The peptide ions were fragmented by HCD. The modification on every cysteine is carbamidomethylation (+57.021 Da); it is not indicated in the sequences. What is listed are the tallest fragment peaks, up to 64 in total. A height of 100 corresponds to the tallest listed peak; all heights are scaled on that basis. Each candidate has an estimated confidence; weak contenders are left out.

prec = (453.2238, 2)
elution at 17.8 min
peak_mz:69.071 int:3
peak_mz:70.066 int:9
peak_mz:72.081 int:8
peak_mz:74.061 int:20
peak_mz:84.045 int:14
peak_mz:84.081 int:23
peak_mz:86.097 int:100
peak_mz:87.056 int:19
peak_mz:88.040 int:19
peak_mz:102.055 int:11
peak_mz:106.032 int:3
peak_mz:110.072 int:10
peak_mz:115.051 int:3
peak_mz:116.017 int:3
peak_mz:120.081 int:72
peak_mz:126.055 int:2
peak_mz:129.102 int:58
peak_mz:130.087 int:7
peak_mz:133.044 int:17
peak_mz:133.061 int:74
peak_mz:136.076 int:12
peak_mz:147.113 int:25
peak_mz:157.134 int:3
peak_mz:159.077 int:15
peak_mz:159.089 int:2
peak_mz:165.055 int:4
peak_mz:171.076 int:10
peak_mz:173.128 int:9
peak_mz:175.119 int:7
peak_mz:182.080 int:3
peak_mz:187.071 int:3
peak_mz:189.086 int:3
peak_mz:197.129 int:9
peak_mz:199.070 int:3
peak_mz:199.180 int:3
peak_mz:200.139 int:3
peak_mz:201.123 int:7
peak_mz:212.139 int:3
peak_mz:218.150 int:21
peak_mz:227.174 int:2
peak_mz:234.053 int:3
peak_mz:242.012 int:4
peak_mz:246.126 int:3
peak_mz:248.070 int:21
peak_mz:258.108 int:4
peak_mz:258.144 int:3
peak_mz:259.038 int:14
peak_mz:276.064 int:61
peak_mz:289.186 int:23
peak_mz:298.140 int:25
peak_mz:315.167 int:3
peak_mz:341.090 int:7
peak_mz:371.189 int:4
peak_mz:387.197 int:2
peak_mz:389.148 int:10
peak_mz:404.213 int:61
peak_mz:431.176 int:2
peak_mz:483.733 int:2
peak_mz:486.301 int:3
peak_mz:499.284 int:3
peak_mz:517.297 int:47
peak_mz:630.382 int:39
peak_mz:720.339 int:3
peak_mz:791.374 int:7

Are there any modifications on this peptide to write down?
Yes, namely deamidation on N5.

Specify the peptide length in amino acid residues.
8 amino acid residues.

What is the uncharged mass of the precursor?
Evaluating 2 × (m/z − 1.00728) gives 904.433 Da.

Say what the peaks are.
147.11 y1, 218.15 y2, 289.19 y3, 404.21 y4, 517.30 y5, 630.38 y6, 276.06 b2, 389.15 b3, 129.10 y1-H2O, 130.09 y1-NH3, 200.14 y2-H2O, 201.12 y2-NH3, 387.20 y7-NH3 2+, 88.04 a1, 248.07 a2, 159.08 N[+0.9840]A-CO internal, 187.07 N[+0.9840]A internal, 199.18 LI-CO internal, 227.17 LI internal, 258.11 N[+0.9840]AA internal, 371.19 IN[+0.9840]AA internal, 84.08 immonium K-NH3, 86.10 immonium L/I, 133.04 immonium C(cam)

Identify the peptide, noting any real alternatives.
{"DCLIN[+0.9840]AAK": "99%"}

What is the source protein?
T-complex protein 1 subunit alpha (TCP1, P17987), residues 146 to 153.

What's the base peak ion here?
The ion immonium L/I accounts for m/z 86.097: the immonium ion of leucine or isoleucine.

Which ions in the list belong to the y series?
y1, y2, y3, y4, y5 and y6.

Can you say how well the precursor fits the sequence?
Theoretical m/z = 453.2235, thus error = +0.7 ppm.